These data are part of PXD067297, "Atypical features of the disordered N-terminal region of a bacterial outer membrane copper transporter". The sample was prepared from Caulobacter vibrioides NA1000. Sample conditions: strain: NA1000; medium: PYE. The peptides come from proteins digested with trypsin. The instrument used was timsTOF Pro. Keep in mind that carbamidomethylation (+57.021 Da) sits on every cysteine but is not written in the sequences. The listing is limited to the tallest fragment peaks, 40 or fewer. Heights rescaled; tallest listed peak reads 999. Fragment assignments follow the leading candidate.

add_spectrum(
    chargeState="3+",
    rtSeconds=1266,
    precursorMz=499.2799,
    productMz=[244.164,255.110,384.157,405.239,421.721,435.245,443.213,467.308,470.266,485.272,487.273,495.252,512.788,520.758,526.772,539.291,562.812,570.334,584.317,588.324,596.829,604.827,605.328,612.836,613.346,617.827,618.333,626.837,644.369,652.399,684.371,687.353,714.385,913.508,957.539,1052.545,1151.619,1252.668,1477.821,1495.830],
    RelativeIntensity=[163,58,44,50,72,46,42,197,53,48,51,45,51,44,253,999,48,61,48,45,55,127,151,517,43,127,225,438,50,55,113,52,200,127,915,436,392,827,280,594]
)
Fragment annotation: 244.164 -> y2+, 957.539 -> y8+, 539.291 -> b5+, 1052.545 -> b9+, 526.772 -> b9++, 1151.619 -> b10+, 1252.668 -> b11+, 626.837 -> b11++, 470.266 -> y8-H2O++, 617.827 -> b11-H2O++, 618.333 -> b11-NH3++, 1495.830 -> precursor+
Sequence: RVPADLRDEVTPK
Probability correct: 0.90
Mods: none
Precursor error: +1.6 ppm
Cleavages seen: 4 of 12
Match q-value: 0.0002
Protein: ATP-dependent protease ATPase subunit HslU (hslU, B8GW06)
Order taken from the database: R1-D5, L6-E9, P12-K13